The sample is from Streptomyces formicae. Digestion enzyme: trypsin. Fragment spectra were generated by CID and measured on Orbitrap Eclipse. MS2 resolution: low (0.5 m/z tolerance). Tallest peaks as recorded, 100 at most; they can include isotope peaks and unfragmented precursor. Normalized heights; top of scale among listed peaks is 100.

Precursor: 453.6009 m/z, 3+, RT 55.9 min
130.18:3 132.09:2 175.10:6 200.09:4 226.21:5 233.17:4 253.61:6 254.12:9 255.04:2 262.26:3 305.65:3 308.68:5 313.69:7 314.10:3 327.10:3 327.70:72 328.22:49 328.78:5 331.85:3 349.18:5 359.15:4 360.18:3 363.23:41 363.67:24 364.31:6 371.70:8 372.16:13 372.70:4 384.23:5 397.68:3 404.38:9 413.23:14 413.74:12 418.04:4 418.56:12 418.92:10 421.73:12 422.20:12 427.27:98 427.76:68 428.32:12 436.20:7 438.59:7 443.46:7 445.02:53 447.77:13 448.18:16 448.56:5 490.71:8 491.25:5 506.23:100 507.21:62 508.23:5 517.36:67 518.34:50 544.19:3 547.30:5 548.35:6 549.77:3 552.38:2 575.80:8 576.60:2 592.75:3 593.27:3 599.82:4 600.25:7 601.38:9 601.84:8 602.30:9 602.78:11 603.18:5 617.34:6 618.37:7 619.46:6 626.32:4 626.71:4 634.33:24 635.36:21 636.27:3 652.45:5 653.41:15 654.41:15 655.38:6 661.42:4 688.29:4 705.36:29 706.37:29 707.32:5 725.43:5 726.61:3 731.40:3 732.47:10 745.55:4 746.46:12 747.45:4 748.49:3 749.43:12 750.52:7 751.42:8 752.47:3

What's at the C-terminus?
Residue: arginine (R).

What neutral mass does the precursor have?
Subtract 1.00728 from the m/z and multiply the result by 3: 1357.781 Da.

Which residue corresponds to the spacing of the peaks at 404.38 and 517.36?
With a residue mass of 113.08, leucine or isoleucine (L/I) matches the gap of 112.98.

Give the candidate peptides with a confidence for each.
(+304.21)-VLHAQPFSR
Probability: 99%
Competing matches: none in contention

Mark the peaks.
  175.10 y(1)
  254.12 y(4)^2
  327.70 b(3)^2
  363.23 b(4)^2
  404.38 b(1)
  421.73 y(7)^2
  427.27 b(5)^2
  447.77 precursor-H2O^3
  506.23 y(4)
  517.36 b(2)
  634.33 y(5)
  705.36 y(6)
  725.43 b(4)
  726.61 b(4)+i

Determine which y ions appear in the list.
y1, y4, y5, y6 and y7.

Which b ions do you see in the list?
b1, b2, b3, b4 and b5.

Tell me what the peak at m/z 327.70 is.
mz=327.70; ion=b(3)^2; description=the first 3 residues (VLH), charge 2+